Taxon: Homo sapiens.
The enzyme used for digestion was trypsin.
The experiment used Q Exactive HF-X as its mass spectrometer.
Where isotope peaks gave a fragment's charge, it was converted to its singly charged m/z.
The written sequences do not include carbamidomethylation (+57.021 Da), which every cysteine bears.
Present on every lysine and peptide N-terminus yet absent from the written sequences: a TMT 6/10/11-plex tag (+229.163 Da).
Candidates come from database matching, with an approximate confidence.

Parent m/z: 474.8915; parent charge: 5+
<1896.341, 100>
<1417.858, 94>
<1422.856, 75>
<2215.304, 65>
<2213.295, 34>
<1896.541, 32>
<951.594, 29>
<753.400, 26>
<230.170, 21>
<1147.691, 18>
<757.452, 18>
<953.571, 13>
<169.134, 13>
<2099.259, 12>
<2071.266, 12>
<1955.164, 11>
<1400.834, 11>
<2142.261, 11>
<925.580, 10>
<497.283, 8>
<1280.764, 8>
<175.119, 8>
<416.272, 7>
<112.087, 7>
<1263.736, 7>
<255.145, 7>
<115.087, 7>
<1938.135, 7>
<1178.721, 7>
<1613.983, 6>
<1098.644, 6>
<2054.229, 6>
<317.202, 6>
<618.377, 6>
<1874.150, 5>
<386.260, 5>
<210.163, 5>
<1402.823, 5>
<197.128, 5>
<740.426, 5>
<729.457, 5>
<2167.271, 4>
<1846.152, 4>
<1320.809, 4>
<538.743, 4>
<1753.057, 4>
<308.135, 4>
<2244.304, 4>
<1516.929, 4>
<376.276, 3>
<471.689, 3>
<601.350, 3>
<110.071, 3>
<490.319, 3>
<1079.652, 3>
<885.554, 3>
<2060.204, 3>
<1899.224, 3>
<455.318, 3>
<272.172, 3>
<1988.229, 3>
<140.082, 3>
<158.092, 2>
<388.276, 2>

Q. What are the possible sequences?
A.
1. SVGQRPVPGVGRPKPQPR - very high

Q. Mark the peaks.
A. 175.12 is y1, 272.17 is y2, 497.28 is y4, 951.59 is y6, 1320.81 is y10, 1417.86 is y11, 1516.93 is y12, 1613.98 is y13, 1955.16 is y16, 2054.23 is y17, 317.20 is b1, 416.27 is b2, 601.35 is b4, 757.45 is b5, 953.57 is b7, 1263.74 is b11, 1874.15 is b14, 2099.26 is b16, 158.09 is y1-17, 255.15 is y2-17, 1147.69 is y8-17, 1400.83 is y11-17, 1753.06 is y14-17, 1938.14 is y16-17, 740.43 is b5-17, 1402.82 is b12-17, 388.28 is a2, 729.46 is a5, 925.58 is a7, 1846.15 is a14, 2071.27 is a16, 112.09 is R-17 immonium, 230.17 is intact tag

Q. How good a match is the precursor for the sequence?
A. Referenced to the computed m/z of 474.8907, the error is +1.6 ppm.